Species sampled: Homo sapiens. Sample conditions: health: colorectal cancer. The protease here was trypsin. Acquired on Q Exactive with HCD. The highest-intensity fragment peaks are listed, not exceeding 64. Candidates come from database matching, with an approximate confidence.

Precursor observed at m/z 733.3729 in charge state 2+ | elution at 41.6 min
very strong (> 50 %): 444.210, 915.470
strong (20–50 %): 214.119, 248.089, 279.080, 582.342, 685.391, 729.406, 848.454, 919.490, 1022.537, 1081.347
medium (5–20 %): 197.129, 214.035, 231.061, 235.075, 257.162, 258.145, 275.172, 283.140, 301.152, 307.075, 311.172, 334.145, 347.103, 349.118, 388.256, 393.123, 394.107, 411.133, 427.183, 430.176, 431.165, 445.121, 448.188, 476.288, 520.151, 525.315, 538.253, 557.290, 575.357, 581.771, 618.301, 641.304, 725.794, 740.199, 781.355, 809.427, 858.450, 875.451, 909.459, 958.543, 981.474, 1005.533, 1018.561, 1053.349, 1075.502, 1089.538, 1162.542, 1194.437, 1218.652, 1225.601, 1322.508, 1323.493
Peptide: VNSM[Oxidation]VAYKIPVND [99%]
PTMs: oxidation on M4 | Elemental formula: C64H104N16O21S | Calculated monoisotopic mass: 1464.7283 Da | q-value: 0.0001 | Protein's organism: Homo sapiens
Peak assignments: 248.089 = y2+ | 444.210 = y4+ | 557.290 = y5+ | 685.391 = y6+ | 848.454 = y7+ | 919.490 = y8+ | 1018.561 = y9+ | 214.119 = b2+ | 301.152 = b3+ | 448.188 = b4+ | 618.301 = b6+ | 781.355 = b7+ | 909.459 = b8+ | 1022.537 = b9+ | 1218.652 = b11+ | 231.061 = y2-NH3+ | 427.183 = y4-NH3+ | 283.140 = b3-H2O+ | 430.176 = b4-H2O+ | 431.165 = b4-NH3+ | 958.543 = b9-CH4SO+ | 197.129 = PV internal | 235.075 = SM[Oxidation] internal | 311.172 = PVN internal | 334.145 = SM[Oxidation]V internal | 349.118 = NSM[Oxidation] internal | 476.288 = AYKI internal